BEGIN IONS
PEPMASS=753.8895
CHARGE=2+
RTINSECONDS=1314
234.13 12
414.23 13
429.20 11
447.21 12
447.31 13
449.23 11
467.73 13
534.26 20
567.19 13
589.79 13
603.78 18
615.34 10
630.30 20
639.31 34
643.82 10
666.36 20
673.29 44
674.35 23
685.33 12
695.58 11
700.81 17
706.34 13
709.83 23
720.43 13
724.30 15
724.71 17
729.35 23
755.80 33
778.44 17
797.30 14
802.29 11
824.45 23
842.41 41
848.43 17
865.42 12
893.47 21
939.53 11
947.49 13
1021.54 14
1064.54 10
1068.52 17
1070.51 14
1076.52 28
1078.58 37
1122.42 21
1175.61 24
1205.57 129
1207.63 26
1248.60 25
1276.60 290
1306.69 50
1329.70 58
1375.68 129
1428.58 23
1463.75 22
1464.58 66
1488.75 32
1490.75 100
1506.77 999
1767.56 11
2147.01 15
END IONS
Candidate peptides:
- AEVEGKDLPEHAVL 99%
Mods: none; Chemical formula: C66H107N17O23; Monoisotopic mass: 1505.7726 Da; Precursor error: -5.4 ppm; Source protein: Heterogeneous nuclear ribonucleoprotein U (HNRNPU, Q00839); Location: 621-634; Protein's organism: Homo sapiens; Measured neutral mass: 1505.764 Da; Stretches of unproven order: A1-E2, P9-E10
Fragment matches:
m/z 778.44: y7
m/z 893.47: y8
m/z 1021.54: y9
m/z 1078.58: y10
m/z 1207.63: y11
m/z 1306.69: y12
m/z 429.20: b4
m/z 729.35: b7
m/z 842.41: b8
m/z 1068.52: b10
m/z 1205.57: b11
m/z 1276.60: b12
m/z 1375.68: b13
m/z 630.30: b12-NH3²⁺
m/z 1248.60: a12
m/z 1506.77: prec
m/z 414.23: internal VEGK
m/z 534.26: internal PEHAV

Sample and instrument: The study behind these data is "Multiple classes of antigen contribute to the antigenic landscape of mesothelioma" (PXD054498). Sample origin: Homo sapiens. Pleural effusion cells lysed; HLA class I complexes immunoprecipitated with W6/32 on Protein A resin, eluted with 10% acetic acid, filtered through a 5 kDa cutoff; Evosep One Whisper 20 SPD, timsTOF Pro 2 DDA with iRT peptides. Conditions of this sample: material: pleural effusion cells; clinical group: epithelioid malignant pleural mesothelioma; extract: HLA class I peptides (W6/32 immunoprecipitation). The experiment did not involve protease digestion of the sample. Instrument: Bruker Daltonics timsTOF series.